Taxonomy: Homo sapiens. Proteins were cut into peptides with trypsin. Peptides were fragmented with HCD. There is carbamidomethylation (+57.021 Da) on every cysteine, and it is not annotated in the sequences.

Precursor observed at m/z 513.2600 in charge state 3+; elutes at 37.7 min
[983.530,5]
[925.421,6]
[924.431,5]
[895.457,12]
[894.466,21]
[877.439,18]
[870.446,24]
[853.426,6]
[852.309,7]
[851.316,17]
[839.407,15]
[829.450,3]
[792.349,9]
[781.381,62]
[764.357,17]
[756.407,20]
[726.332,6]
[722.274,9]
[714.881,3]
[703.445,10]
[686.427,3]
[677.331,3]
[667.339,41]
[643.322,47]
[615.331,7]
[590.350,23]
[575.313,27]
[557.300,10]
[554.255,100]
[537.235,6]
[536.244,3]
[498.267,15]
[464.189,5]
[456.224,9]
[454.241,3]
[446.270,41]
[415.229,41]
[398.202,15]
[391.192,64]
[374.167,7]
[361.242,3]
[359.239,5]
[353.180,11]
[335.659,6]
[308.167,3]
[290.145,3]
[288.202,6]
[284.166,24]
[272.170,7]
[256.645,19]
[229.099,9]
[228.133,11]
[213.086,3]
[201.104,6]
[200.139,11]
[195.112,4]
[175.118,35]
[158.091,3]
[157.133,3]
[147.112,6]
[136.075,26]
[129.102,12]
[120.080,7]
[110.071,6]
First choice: KTGQPMINLYTDR at M+1 0.90
Modifications: none; Backbone bonds with an ion: 9 of 12; Protein match: RNA-binding protein FUS (FUS, P35637); Residues: 316-328; Taxon: Homo sapiens; Measured neutral mass: 1536.758 Da (M+1 peak); Order not shown by the fragments: K1-Q4
Peak identities: immonium Y at 136.075; y1-NH3+ at 158.091; y1+ at 175.118; internal-IN-CO at 200.139; internal-PM-CO at 201.104; internal-IN at 228.133; internal-PM at 229.099; b5++ at 256.645; y2+ at 290.145; y3-NH3+ at 374.167; y3+ at 391.192; b4-NH3+ at 398.202; b4+ at 415.229; internal-PMIN at 456.224; y4-H2O+ at 536.244; y4+ at 554.255; b6+ at 643.322; y5+ at 667.339; b7+ at 756.407; y6-NH3+ at 764.357; y6+ at 781.381; b8-NH3+ at 853.426; b8+ at 870.446; y7-NH3+ at 877.439; y7+ at 894.466; b9+ at 983.530